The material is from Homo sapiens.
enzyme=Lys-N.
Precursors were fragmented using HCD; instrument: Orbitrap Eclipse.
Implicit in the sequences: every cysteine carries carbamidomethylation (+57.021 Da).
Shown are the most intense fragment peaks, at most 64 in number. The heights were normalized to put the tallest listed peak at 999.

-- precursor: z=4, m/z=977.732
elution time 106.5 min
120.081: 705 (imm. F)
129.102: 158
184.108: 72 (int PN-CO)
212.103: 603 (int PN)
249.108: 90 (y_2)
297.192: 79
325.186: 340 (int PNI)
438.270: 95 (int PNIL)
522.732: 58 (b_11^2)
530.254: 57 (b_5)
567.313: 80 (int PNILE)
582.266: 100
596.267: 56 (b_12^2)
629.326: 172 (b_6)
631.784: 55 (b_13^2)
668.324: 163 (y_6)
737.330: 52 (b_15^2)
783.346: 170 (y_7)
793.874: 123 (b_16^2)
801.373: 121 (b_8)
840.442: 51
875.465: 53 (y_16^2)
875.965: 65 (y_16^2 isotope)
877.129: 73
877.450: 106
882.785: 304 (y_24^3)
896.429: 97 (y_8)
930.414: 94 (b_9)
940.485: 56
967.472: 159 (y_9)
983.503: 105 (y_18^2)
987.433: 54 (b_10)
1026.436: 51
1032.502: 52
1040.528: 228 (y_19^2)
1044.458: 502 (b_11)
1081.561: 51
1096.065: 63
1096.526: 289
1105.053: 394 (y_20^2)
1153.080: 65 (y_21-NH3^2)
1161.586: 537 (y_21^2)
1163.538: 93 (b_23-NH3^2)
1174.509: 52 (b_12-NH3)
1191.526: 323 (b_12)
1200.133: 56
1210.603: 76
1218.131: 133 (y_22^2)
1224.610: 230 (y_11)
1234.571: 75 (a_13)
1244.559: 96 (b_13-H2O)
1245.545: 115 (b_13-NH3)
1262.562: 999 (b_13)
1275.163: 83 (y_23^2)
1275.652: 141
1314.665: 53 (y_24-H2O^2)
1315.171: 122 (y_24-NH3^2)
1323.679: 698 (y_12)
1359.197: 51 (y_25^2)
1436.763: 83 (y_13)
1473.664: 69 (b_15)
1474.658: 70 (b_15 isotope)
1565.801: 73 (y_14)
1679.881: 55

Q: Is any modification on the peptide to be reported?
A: No, there is none to report.

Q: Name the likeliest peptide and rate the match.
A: KDATNVGDEGGFAPNILENSEALELVKEAIDKAGYTE (confidence 99%)